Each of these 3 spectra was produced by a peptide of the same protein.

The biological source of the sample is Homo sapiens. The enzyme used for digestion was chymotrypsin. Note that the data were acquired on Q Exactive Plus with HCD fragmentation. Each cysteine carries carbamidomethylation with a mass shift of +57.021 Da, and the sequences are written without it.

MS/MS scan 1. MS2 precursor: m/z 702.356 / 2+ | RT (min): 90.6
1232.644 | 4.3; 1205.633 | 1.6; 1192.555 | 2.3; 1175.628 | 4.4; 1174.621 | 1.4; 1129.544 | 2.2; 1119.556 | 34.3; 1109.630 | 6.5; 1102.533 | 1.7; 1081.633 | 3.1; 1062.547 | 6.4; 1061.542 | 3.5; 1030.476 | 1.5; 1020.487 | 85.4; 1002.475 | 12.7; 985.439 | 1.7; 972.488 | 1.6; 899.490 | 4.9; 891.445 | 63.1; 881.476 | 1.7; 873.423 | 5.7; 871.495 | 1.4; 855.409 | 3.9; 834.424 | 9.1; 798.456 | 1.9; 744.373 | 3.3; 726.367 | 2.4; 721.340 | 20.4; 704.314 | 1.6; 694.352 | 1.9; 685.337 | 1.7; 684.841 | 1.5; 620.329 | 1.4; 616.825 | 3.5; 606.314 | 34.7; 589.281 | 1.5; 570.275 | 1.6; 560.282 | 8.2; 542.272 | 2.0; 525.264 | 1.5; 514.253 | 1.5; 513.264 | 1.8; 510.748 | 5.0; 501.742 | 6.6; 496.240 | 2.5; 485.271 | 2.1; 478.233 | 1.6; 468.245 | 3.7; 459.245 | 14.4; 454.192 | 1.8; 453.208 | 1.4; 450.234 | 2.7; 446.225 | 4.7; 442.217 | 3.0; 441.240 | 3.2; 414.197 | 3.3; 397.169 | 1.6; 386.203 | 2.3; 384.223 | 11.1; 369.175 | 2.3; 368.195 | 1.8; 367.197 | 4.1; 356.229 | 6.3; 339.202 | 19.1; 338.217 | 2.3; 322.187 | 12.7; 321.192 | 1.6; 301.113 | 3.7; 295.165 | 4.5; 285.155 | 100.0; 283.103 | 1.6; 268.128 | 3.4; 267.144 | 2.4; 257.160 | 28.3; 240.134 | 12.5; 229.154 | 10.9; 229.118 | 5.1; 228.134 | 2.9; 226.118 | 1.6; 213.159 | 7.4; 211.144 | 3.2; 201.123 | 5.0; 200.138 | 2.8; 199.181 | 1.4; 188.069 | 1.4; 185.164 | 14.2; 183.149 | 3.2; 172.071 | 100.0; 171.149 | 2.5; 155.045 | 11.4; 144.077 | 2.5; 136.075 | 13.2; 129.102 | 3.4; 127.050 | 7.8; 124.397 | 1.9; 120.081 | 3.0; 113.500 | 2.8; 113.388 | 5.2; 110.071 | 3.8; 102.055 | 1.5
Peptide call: GNLVEGLDFHRF (0.99)
Peak assignments: 102.055 (E immonium) | 110.071 (H immonium) | 120.081 (F immonium) | 144.077 (a2) | 155.045 (b2-NH3) | 172.071 (b2) | 185.164 (int(LV-CO)) | 200.138 (int(NL-CO)) | 201.123 (int(VE-CO)) | 213.159 (int(LV)) | 228.134 (int(NL)) | 229.118 (int(VE)) | 257.160 (a3) | 267.144 (b3-H2O) | 268.128 (b3-NH3) | 285.155 (b3) | 322.187 (y2) | 356.229 (a4) | 367.197 (b4-NH3) | 384.223 (b4) | 442.217 (y3-NH3) | 446.225 (y7^2) | 459.245 (y3) | 485.271 (a5) | 496.240 (b5-NH3) | 501.742 (y8-H2O^2) | 510.748 (y8^2) | 513.264 (b5) | 560.282 (y9^2) | 589.281 (y4-NH3) | 606.314 (y4) | 616.825 (y10^2) | 704.314 (y5-NH3) | 721.340 (y5) | 834.424 (y6) | 891.445 (y7) | 1002.475 (y8-H2O) | 1020.487 (y8) | 1102.533 (y9-NH3) | 1119.556 (y9) | 1232.644 (y10)

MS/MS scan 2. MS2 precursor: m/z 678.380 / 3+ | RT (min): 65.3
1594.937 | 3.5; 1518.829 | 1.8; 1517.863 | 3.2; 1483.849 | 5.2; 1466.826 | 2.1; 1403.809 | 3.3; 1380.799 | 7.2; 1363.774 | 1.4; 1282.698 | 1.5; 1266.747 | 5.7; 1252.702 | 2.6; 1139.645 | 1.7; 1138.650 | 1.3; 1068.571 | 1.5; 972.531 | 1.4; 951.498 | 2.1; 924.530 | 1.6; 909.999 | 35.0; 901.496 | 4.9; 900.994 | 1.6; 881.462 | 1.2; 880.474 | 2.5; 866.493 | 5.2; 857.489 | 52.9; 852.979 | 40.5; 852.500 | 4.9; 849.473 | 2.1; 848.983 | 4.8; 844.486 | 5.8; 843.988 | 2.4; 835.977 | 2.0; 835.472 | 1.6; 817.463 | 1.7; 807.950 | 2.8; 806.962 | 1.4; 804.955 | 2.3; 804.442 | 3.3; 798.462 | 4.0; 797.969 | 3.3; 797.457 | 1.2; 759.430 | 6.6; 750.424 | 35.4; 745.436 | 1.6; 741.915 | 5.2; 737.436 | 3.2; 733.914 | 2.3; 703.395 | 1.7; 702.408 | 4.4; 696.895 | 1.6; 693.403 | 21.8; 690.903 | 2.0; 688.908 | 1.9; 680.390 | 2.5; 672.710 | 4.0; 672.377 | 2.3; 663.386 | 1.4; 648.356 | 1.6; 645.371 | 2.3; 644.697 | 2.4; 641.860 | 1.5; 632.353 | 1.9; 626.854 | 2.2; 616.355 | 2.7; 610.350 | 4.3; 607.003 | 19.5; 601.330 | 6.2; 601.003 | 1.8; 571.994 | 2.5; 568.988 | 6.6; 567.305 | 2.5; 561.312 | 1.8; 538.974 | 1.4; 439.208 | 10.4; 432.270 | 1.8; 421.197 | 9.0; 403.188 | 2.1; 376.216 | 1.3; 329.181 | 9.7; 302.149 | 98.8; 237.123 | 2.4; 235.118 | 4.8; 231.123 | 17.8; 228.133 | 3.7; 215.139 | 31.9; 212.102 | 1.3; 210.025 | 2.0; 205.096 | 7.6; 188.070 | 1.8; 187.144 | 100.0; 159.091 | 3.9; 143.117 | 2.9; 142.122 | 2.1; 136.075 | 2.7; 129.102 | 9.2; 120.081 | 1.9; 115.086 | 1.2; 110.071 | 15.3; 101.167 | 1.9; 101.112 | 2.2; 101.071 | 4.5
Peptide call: TINPSKRITAAEALKHPW (0.99)
Peak assignments: 110.071 (H immonium) | 159.091 (W immonium) | 187.144 (a2) | 205.096 (y1) | 212.102 (int(NP)) | 215.139 (b2) | 228.133 (int(IN)) | 235.118 (int(HP)) | 302.149 (y2) | 329.181 (b3) | 376.216 (y6^2) | 421.197 (y3-H2O) | 439.208 (y3) | 567.305 (y4) | 568.988 (y15^3) | 607.003 (y16^3) | 641.860 (b12^2) | 644.697 (y17^3) | 672.377 (p-H2O^3) | 672.710 (p-NH3^3) | 680.390 (y5) | 696.895 (y12^2) | 733.914 (b14^2) | 797.457 (b7) | 797.969 (b15^2) | 804.442 (y14^2) | 843.988 (y15-H2O^2) | 852.979 (y15^2) | 857.489 (b16-H2O^2) | 866.493 (b16^2) | 880.474 (y7) | 900.994 (y16-H2O^2) | 901.496 (y16-NH3^2) | 909.999 (y16^2) | 951.498 (y8) | 1282.698 (b12) | 1466.826 (b14) | 1594.937 (b15)

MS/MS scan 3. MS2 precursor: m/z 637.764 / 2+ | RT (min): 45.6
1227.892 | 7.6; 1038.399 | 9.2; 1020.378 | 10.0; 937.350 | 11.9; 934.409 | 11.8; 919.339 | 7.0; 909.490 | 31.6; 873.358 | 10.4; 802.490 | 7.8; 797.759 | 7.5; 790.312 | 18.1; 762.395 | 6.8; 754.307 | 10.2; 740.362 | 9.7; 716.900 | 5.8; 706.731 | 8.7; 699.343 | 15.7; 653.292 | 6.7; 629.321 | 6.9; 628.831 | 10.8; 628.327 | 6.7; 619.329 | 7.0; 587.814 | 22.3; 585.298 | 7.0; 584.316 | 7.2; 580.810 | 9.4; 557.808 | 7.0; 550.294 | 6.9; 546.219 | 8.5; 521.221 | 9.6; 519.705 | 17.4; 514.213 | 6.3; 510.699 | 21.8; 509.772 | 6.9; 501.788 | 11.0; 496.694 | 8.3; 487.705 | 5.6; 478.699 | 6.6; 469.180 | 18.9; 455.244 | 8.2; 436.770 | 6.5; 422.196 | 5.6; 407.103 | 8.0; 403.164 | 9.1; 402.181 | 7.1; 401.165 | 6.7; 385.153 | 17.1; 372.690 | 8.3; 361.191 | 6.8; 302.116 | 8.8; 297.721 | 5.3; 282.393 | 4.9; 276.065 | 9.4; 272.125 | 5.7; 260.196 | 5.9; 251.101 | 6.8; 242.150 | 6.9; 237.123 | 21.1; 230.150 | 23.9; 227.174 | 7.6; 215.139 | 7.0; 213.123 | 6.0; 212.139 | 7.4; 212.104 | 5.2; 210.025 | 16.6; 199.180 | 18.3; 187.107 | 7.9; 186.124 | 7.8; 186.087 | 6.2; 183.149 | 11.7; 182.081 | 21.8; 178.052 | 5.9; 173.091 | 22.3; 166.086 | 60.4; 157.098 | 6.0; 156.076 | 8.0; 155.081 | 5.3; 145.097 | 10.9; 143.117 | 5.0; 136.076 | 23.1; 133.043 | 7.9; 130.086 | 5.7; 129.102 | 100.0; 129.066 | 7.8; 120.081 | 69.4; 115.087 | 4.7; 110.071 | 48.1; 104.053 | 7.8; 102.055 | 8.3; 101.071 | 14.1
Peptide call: TKMCDPGM[Oxidation]TAF (0.98)
Peak assignments: 104.053 (M immonium) | 120.081 (F immonium) | 133.043 (C(cam) immonium) | 166.086 (y1) | 212.139 (b2-H2O) | 213.123 (b2-NH3) | 230.150 (b2) | 237.123 (y2) | 302.116 (int(PGM[Oxidation])) | 361.191 (b3) | 403.164 (int(PGM[Oxidation]T)) | 407.103 (int(MCD)) | 469.180 (b8^2) | 510.699 (b9-H2O^2) | 519.705 (b9^2) | 521.221 (b4) | 546.219 (b10-H2O^2) | 754.307 (y7) | 790.312 (b7) | 873.358 (b8-CH4SO) | 919.339 (b8-H2O) | 937.350 (b8) | 1038.399 (b9)

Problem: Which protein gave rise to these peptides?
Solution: Calcium/calmodulin-dependent protein kinase type II subunit alpha (CAMK2A, Q9UQM7).

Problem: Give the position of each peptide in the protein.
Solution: TINPSKRITAAEALKHPW (253-270), TKMCDPGMTAF (370-380), GNLVEGLDFHRF (386-397).

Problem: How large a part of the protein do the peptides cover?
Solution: Together they cover 41 out of 478 residues (9%).